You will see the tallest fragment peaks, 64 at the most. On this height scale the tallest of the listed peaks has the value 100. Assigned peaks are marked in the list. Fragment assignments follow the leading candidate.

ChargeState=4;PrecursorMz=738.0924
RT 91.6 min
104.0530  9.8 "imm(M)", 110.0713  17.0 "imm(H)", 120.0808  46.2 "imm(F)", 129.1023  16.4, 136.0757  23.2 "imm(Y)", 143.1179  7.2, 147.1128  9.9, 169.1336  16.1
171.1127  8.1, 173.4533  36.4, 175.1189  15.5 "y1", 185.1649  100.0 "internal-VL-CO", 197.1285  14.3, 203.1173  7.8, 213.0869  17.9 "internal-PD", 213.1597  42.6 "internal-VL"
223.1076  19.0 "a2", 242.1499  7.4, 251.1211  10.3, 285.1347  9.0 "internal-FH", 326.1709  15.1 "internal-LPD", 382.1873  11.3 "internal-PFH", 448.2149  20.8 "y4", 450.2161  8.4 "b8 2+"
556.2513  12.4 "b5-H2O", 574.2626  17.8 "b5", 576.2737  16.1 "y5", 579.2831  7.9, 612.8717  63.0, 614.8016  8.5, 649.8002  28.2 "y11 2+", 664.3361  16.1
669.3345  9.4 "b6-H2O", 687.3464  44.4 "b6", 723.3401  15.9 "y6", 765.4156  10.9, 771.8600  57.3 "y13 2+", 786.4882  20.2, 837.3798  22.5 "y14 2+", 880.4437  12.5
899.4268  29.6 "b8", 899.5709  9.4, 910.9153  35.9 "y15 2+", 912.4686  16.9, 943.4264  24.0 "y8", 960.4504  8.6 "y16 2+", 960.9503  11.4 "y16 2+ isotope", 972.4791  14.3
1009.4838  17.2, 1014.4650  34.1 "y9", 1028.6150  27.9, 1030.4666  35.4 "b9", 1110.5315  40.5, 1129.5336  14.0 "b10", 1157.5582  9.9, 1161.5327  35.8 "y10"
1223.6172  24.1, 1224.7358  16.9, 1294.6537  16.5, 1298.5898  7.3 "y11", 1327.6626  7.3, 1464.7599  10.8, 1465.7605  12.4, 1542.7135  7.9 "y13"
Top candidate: YSHSVLPDMVFMPFHFAGYFQGTDR [0.99]
Modified residues: none
Formula: C138H189N33O36S2
Error: -0.3 ppm
Share of listed intensity explained: 62%
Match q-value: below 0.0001
Protein: Formate dehydrogenase, subunit alpha FdhA (fdhA2, A0AA86E0M0)
Position in protein: 884-908
Observed mass: 2948.340 Da

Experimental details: Organisms in this study: Sulfurospirillum multivorans and Sulfurospirillum cavolei NBRC 109482. The sample: material: cells; extract: crude extract, short SDS gel cleanup. Proteins were proteolysed with trypsin. The fragmentation method was HCD, and the measurements were made on Orbitrap Fusion.